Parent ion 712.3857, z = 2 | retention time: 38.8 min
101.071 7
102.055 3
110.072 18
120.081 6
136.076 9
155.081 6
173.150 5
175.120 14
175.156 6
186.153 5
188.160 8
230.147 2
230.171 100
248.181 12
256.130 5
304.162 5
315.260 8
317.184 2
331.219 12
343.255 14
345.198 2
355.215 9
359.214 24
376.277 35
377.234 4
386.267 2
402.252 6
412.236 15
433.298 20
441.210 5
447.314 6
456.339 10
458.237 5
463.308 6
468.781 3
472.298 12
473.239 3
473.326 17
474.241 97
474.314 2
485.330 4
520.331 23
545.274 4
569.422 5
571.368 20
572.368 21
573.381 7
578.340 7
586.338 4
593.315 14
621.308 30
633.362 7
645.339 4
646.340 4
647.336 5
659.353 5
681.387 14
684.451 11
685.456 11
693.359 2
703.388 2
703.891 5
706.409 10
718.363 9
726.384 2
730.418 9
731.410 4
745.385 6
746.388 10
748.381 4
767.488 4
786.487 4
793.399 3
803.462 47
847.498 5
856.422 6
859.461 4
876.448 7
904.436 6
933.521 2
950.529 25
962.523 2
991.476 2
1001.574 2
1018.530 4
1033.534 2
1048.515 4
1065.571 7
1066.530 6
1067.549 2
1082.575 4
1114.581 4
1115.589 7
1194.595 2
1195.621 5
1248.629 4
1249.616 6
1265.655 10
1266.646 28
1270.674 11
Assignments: immonium E at 102.055; immonium F at 120.081; whole tag at 230.171; a(1) at 331.219; y(4)-NH3^2+ at 345.198; b(1) at 359.214; y(1) at 376.277; y(2) at 433.298; b(2) at 474.241; y(3) at 520.331; a(3) at 593.315; b(3) at 621.308; precursor-H2O^2+ at 703.388; y(4) at 706.409; b(4) at 718.363; y(5) at 803.462; a(5) at 876.448; b(5) at 904.436; y(6) at 950.529; b(6) at 991.476; y(7) at 1065.571
Top hit: [+229.1629]-EDFPWSGK[+229.1629]
Assignment confidence: 99%
Explained intensity: 47%
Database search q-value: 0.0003
Species: Homo sapiens
Observed mass: 1422.757 Da
Order not shown by the fragments: none

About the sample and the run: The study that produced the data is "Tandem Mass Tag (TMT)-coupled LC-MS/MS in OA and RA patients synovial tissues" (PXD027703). Sample source (organism): Homo sapiens. Recorded for this sample: run type: fraction series; material: synovial tissue; mixed groups: rheumatoid arthritis pools and osteoarthritis pools; extract: high pH reversed-phase peptide fraction. Enzymatic digestion was performed using trypsin. Tandem mass spectra were obtained on Q Exactive by means of HCD fragmentation.